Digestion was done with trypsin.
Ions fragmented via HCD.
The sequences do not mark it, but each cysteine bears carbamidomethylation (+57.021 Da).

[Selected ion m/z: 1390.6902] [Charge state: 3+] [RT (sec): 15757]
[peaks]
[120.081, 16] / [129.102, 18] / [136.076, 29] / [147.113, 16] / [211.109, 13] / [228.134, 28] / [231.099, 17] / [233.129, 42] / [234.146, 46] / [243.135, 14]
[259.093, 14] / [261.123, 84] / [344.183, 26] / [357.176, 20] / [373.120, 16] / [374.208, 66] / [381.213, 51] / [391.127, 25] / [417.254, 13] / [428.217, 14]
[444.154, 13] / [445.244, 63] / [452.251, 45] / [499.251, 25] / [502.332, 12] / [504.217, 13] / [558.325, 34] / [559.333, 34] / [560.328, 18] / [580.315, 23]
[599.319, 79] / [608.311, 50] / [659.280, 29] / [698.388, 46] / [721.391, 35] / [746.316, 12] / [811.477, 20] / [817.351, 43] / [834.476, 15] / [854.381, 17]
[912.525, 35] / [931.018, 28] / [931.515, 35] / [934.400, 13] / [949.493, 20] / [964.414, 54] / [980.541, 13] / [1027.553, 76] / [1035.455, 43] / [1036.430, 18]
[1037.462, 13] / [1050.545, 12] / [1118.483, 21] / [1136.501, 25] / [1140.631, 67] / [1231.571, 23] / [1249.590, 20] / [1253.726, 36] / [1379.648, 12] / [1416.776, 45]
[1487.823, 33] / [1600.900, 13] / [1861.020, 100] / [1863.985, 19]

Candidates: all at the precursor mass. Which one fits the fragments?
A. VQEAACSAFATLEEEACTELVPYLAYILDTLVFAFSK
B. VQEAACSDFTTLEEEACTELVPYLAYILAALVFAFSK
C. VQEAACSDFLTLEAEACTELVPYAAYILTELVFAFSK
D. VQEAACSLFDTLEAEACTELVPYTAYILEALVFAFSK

VQEAACSAFATLEEEACTELVPYLAYILDTLVFAFSK, labeled A. Matched b and y ions: 28 for A, 13 for B, 13 for C and 13 for D.

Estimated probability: 99%
Peak assignments: y1 (147.113), y2 (234.146), y3 (381.213), y4 (452.251), y5 (599.319), y6 (698.388), y7 (811.477), y8 (912.525), y9 (1027.553), y10 (1140.631), y11 (1253.726), y12 (1416.776), y13 (1487.823), y14 (1600.900), y16 (1861.020), y16^2 (931.018), y17^2 (980.541), b2 (228.134), b3 (357.176), b4 (428.217), b5 (499.251), b6 (659.280), b7 (746.316), b8 (817.351), b9 (964.414), b10 (1035.455), b11 (1136.501), b12 (1249.590), y1-H2O (129.102), b2-NH3 (211.109), b11-H2O (1118.483), b12-H2O (1231.571), int. TE (231.099), int. PY-CO (233.129), int. LE (243.135), int. EE (259.093), int. PY (261.123), int. TLE (344.183), int. CTE-H2O (373.120), int. PYL (374.208), int. CTE (391.127), int. PYLA (445.244), int. PYLAY (608.311), int. PYLAYI (721.391), imm F (120.081), imm Y (136.076), y16^2 isotope (931.515)